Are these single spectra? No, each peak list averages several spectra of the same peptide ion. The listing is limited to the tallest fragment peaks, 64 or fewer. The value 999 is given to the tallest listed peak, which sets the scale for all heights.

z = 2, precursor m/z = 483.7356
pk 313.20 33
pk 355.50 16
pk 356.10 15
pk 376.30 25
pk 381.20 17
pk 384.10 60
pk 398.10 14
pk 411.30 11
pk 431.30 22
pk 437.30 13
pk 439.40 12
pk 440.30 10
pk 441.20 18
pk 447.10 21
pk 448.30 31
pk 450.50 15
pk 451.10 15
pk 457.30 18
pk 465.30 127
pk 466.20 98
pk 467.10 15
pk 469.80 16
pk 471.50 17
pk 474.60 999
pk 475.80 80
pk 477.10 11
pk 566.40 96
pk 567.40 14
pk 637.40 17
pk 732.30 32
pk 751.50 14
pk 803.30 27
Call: QSGGAGQYAK (prob. 90%)
Modified residues: none | Protein: Elongation factor G, mitochondrial (mef1, Q9USZ1)
Fragment matches:
b4-NH3+: 313.20
y8++: 376.30
b5-NH3+: 384.10
p-H2O++: 474.60
y5+: 566.40
y5+ isotope: 567.40
b8-NH3+: 732.30
b9-NH3+: 803.30

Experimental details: In terms of species, the sample is from Schizosaccharomyces pombe. Frag. method: CID. Fragment m/z values are accurate only to about 0.5.